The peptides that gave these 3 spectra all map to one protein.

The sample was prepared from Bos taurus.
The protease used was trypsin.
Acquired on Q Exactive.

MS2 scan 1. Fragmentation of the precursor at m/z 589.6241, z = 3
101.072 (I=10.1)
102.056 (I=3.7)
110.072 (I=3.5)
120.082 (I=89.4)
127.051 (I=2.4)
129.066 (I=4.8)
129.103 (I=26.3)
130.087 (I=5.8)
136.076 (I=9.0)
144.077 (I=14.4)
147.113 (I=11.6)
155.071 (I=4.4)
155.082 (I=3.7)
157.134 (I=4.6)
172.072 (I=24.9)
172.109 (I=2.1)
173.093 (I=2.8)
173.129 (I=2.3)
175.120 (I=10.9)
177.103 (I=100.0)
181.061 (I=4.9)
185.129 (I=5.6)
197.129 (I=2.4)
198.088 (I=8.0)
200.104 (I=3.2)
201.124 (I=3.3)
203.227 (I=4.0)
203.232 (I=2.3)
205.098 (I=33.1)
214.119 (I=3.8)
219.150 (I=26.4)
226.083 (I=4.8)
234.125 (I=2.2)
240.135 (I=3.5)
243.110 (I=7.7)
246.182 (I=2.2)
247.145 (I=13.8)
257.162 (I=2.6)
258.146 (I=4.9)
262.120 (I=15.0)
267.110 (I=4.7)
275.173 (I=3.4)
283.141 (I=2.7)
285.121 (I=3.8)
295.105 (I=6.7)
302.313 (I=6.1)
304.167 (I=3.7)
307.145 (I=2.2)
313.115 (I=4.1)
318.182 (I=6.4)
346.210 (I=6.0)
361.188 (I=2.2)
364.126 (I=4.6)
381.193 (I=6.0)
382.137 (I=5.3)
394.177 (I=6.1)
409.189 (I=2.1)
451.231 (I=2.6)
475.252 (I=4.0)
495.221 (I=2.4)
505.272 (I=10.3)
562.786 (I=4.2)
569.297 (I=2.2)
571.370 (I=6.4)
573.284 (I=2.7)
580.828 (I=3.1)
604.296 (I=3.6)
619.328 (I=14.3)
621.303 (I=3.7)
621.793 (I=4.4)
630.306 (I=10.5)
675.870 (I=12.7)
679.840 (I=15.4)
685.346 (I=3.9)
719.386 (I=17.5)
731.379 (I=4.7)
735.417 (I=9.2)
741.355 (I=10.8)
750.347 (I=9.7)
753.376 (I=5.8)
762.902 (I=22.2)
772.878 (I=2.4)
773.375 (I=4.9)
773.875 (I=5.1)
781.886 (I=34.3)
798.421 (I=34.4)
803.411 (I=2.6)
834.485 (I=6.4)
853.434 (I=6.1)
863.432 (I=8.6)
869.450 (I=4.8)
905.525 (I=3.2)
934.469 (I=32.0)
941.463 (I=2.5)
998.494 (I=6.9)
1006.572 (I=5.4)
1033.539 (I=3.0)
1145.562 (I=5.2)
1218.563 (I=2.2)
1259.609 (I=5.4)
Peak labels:
- 101.072: imm. Q
- 102.056: imm. E
- 110.072: imm. H
- 120.082: imm. F
- 129.103: y_1-H2O
- 130.087: y_1-NH3
- 147.113: y_1
- 172.109: int(AQ-CO)
- 177.103: a_2
- 200.104: int(AQ)
- 205.098: b_2
- 214.119: int(VN)
- 219.150: int(FV-CO)
- 234.125: a_3
- 247.145: int(FV)
- 257.162: y_2-H2O
- 258.146: y_2-NH3
- 262.120: b_3
- 267.110: int(HE)
- 275.173: y_2
- 304.167: int(GFV)
- 346.210: y_3
- 361.188: int(FVN)
- 381.193: a_4
- 409.189: b_4
- 475.252: y_4
- 573.284: y_9²⁺
- 604.296: y_5
- 621.303: y_10-H2O²⁺
- 621.793: y_10-NH3²⁺
- 630.306: y_10²⁺
- 679.840: y_11²⁺
- 741.355: y_6
- 753.376: y_12²⁺
- 772.878: y_13-H2O²⁺
- 773.375: y_13-NH3²⁺
- 773.875: y_13-NH3²⁺ isotope
- 781.886: y_13²⁺
- 869.450: y_7
- 998.494: y_8
- 1145.562: y_9
- 1259.609: y_10
Putative peptide: GFGFVNFEKHEEAQK - secure, 99%

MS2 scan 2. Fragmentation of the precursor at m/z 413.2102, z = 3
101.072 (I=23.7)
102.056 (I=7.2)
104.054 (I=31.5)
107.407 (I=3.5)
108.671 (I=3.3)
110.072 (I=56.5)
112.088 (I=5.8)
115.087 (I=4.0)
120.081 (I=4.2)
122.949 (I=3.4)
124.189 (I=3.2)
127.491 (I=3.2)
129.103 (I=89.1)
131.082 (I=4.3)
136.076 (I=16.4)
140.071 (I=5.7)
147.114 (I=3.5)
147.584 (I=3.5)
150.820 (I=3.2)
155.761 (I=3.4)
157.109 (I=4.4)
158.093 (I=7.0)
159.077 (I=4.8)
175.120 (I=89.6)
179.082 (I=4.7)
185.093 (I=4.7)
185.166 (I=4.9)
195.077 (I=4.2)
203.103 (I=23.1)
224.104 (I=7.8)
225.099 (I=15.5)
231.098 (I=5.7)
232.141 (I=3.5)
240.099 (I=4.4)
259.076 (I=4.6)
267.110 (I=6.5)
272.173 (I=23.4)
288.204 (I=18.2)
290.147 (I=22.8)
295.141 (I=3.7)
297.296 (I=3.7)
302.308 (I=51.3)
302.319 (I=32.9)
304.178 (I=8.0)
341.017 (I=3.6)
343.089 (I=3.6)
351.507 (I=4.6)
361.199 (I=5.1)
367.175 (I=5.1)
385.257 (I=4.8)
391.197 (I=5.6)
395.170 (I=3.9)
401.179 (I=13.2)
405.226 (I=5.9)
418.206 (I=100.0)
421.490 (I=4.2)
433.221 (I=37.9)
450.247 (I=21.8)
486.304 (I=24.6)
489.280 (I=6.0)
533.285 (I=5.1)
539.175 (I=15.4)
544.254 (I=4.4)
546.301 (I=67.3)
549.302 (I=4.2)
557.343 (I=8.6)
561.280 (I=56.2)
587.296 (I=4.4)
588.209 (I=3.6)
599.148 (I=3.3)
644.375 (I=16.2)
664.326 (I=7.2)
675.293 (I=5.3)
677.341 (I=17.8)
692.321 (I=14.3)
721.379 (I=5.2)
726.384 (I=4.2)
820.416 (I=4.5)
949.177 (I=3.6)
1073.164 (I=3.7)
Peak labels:
- 101.072: imm. Q
- 102.056: imm. E
- 104.054: imm. M
- 112.088: imm. R-NH3
- 120.081: imm. F
- 157.109: y_1-H2O
- 158.093: y_1-NH3
- 175.120: y_1
- 290.147: y_2
- 304.178: b_2
- 401.179: y_3-NH3
- 405.226: a_3
- 418.206: y_3
- 433.221: b_3
- 533.285: a_4
- 544.254: b_4-NH3
- 546.301: y_4
- 561.280: b_4
- 664.326: a_5
- 675.293: b_5-NH3
- 677.341: y_5
- 692.321: b_5
- 820.416: b_6
Putative peptide: RFEQMKQDR - secure, 99%

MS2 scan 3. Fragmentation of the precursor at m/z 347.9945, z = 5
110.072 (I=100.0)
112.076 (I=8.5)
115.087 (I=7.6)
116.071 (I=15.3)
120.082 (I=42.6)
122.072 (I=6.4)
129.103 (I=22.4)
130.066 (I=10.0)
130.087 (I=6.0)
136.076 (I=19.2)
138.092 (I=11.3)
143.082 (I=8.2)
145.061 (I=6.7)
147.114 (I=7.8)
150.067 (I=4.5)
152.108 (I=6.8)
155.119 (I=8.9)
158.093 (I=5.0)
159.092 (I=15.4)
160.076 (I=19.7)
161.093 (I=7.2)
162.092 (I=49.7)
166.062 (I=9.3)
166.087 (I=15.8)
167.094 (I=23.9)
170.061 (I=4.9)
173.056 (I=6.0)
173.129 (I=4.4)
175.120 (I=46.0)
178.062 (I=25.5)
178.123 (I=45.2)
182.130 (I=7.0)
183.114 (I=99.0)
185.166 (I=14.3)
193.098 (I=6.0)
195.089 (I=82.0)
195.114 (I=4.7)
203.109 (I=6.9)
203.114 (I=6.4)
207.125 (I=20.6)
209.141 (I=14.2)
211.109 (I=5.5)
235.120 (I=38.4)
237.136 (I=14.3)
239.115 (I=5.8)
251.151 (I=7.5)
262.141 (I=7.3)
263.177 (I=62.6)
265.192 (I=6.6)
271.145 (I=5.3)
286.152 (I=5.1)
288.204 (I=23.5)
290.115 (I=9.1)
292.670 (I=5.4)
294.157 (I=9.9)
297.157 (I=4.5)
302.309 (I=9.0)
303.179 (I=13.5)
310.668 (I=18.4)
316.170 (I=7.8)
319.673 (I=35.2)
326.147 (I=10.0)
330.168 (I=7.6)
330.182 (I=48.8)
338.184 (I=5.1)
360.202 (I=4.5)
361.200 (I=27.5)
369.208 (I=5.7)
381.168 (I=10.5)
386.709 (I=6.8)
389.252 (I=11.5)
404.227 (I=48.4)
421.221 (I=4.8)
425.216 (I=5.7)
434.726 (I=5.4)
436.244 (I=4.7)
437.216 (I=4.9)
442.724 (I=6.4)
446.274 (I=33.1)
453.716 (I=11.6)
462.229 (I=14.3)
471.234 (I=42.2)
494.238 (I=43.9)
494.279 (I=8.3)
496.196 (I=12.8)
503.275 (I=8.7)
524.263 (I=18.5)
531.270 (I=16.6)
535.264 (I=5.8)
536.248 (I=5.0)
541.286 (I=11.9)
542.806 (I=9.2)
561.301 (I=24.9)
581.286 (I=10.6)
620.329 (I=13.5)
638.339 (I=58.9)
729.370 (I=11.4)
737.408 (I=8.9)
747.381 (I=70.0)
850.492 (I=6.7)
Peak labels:
- 110.072: imm. H
- 158.093: y_1-NH3
- 175.120: y_1
- 211.109: b_2-NH3
- 262.141: y_4-H2O²⁺
- 271.145: y_4²⁺
- 286.152: y_2-NH3
- 297.157: b_3-H2O
- 303.179: y_2
- 310.668: y_5-H2O²⁺
- 319.673: y_5²⁺
- 326.147: int(STH)
- 338.184: int(THV)
- 360.202: y_6-H2O²⁺
- 369.208: y_6²⁺
- 404.227: y_3
- 425.216: int(VSTH)
- 434.726: b_8-H2O²⁺
- 494.279: y_8²⁺
- 524.263: y_4-NH3
- 535.264: b_5-H2O
- 536.248: b_5-NH3
- 541.286: y_4
- 542.806: y_9²⁺
- 620.329: y_5-H2O
- 638.339: y_5
- 737.408: y_6
- 850.492: y_7
Putative peptide: QVSTHVPHLVPHTQR - secure, 99%

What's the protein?
Polyadenylate-binding protein (PABPC1L, E1BNB4).

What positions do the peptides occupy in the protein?
GFGFVNFEKHEEAQK (232-246), RFEQMKQDR (279-287), QVSTHVPHLVPHTQR (469-483).

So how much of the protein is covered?
Of 618 residues, they cover 39 (6%).